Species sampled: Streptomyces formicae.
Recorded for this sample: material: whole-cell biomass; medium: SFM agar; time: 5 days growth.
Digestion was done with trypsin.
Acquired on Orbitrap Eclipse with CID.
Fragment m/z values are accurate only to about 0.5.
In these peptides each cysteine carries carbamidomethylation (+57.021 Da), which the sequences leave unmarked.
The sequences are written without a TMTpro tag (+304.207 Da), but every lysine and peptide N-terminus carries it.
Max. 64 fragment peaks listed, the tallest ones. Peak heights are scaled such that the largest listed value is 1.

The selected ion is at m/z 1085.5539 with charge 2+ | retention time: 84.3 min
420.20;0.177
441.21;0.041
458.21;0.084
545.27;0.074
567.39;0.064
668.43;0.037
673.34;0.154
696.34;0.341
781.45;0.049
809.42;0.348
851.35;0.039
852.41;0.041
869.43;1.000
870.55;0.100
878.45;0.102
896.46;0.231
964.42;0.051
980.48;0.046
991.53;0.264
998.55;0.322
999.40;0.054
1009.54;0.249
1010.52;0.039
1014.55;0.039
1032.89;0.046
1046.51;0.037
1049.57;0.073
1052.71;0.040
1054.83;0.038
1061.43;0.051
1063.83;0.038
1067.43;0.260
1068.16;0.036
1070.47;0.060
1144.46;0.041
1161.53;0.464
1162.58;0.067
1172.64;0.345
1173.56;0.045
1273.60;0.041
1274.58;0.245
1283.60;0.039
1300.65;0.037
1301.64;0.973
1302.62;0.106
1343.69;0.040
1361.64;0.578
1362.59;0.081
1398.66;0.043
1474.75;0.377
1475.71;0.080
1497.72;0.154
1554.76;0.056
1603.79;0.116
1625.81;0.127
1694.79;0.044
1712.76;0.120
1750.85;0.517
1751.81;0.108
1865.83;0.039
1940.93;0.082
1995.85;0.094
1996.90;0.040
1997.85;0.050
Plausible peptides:
* DFELSLYEPVGASPGER (confidence 0.99)
PTMs: only the fixed ones
Formula: C91[13C]7H149N21[15N]2O32
Matched intensity: 90%
Bonds covered: 14 of 16
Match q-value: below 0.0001
From protein: NAD-specific glutamate dehydrogenase, large form (KY5_3163c, A0A291Q8Z4)
Labelled peaks:
* 420.20 = b1
* 441.21 = y4-NH3
* 458.21 = y4
* 545.27 = y5
* 567.39 = b2
* 668.43 = a3
* 673.34 = y7
* 696.34 = b3
* 781.45 = a4
* 809.42 = b4
* 851.35 = y9-H2O
* 852.41 = y9-NH3
* 869.43 = y9
* 870.55 = y9+i
* 878.45 = b5-H2O
* 896.46 = b5
* 980.48 = y10-H2O
* 991.53 = b6-H2O
* 998.55 = y10
* 999.40 = y10+i
* 1009.54 = b6
* 1010.52 = b6+i
* 1161.53 = y11
* 1162.58 = y11+i
* 1172.64 = b7
* 1173.56 = b7+i
* 1273.60 = a8
* 1274.58 = y12
* 1283.60 = b8-H2O
* 1301.64 = b8
* 1302.62 = b8+i
* 1343.69 = y13-H2O
* 1361.64 = y13
* 1362.59 = y13+i
* 1398.66 = b9
* 1474.75 = y14
* 1475.71 = y14+i
* 1497.72 = b10
* 1554.76 = b11
* 1603.79 = y15
* 1625.81 = b12
* 1694.79 = b13-H2O
* 1712.76 = b13
* 1750.85 = y16
* 1751.81 = y16+i
* 1995.85 = b16
* 1996.90 = b16+i